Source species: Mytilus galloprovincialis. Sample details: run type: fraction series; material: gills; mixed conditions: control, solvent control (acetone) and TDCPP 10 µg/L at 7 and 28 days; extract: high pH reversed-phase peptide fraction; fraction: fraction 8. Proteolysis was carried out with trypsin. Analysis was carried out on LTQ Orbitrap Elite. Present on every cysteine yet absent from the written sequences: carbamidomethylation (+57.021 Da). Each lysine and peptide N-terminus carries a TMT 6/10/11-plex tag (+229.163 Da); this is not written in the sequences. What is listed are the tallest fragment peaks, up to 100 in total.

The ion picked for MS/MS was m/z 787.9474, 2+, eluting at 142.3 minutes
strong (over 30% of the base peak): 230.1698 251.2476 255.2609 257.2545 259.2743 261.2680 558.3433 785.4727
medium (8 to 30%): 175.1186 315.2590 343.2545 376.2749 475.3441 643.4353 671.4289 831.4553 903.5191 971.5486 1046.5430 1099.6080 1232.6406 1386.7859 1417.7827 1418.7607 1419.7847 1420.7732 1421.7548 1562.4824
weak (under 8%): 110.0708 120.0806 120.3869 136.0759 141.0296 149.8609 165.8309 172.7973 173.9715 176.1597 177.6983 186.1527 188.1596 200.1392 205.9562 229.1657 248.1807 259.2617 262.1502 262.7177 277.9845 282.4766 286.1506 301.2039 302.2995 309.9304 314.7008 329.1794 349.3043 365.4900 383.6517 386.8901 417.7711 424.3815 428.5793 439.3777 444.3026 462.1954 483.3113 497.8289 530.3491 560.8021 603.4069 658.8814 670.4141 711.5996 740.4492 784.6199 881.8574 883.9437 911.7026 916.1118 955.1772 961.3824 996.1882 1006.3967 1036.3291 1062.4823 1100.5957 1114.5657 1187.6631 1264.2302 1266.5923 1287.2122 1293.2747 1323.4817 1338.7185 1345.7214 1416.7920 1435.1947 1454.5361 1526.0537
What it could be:
  LTNLCQSLLQR: 90%
Mods: only the fixed ones; Elemental formula: C64[13C]4H120N19[15N]O20S; Share of listed intensity explained: 22%; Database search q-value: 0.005; Observed mass: 1573.880 Da
Peak identities: {"y1": 175.1186, "intact tag": 230.1698, "y2-NH3": 286.1506, "a1": 315.2590, "b1": 343.2545, "b2": 444.3026, "a3": 530.3491, "b3": 558.3433, "a4": 643.4353, "b4": 671.4289, "b5": 831.4553, "b7": 1046.5430, "y9-NH3": 1114.5657, "y10": 1232.6406}